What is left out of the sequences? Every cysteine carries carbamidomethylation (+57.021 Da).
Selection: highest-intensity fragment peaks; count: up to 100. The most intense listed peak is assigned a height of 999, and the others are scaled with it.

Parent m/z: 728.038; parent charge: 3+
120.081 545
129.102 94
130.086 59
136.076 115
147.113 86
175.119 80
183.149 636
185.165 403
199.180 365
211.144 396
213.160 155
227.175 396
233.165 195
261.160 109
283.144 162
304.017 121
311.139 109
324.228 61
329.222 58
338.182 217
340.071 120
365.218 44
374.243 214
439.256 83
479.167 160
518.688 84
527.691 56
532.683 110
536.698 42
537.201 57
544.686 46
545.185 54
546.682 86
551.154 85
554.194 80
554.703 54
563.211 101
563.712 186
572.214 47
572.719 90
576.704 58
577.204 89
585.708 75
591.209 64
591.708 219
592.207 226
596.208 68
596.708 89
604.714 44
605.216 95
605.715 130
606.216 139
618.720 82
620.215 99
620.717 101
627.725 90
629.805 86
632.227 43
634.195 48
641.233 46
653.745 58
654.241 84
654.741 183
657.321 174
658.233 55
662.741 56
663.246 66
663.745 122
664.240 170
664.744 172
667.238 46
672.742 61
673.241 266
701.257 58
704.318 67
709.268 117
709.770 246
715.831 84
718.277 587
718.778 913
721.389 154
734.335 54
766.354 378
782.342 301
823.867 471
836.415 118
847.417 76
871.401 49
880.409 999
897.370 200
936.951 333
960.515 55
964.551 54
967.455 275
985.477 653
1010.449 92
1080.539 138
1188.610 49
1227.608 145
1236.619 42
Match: LVPLLDTGDIIIDGGNSEYR with a sodium ion in place of a proton (+21.982 Da) (unlocalised)
Estimated probability: 90%
From protein: 6-phosphogluconate dehydrogenase, decarboxylating (PGD, P52209)
Residues: 88-107
Species: Homo sapiens
Explained peaks: 175.119: y1, 338.182: y2, 782.342: y7, 897.370: y8, 1010.449: y9, 1236.619: y11, 715.831: y13++, 766.354: y14++, 823.867: y15++, 880.409: y16++, 936.951: y17++, 985.477: y18++, 657.321: y18+++, 213.160: b2, 871.401: y16-H2O++, 185.165: a2, 324.228: int(PLL), 439.256: int(PLLD), 136.076: immonium Y

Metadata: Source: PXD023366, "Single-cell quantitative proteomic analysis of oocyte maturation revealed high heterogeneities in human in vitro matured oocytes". The sample originates from Homo sapiens. Sample conditions: material: oocyte (single cell); time: germinal vesicle stage; treatment: none (immature). Enzyme used for proteolysis: trypsin. The fragmentation method was HCD, and the measurements were made on Q Exactive HF.